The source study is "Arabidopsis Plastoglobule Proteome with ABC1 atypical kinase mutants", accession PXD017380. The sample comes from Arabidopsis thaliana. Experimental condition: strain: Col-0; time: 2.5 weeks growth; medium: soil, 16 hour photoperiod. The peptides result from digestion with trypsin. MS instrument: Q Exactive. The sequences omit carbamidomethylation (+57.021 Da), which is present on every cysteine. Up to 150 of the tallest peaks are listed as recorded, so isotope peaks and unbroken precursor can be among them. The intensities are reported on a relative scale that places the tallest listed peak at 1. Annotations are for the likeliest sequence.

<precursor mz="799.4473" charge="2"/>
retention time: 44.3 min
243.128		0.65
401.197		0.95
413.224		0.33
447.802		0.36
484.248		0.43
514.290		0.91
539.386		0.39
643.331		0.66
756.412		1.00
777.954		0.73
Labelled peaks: b4 = 401.197, b5 +L = 514.290, b6 +E = 643.331, b7 +I = 756.412, y9-NH3++ = 413.224
Best candidate: AETVLEIGVGTGPNLK, likely